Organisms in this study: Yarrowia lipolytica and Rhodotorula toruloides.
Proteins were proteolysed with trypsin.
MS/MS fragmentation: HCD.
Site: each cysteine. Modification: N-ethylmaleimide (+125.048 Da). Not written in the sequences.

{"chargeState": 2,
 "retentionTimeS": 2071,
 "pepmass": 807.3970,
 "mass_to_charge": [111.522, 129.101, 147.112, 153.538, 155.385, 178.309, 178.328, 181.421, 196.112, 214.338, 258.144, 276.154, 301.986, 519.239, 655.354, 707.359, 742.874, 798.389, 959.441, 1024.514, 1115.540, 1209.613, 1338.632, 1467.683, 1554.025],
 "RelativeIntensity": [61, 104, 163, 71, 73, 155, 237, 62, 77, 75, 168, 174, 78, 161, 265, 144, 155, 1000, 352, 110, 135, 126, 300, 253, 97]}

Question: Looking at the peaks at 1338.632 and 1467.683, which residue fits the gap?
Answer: Subtraction gives 129.051, which matches the residue mass of glutamate (E) (129.043).

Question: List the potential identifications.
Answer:
- EAGAAVRPGTNAGGEEK: 99%

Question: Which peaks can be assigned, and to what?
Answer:
- 147.112: y1
- 276.154: y2
- 519.239: y5
- 959.441: y10
- 1115.540: y11
- 707.359: y15++
- 742.874: y16++
- 655.354: b7
- 1024.514: b11
- 1338.632: b15
- 1467.683: b16
- 129.101: y1-H2O
- 258.144: y2-H2O
- 798.389: precursor-H2O++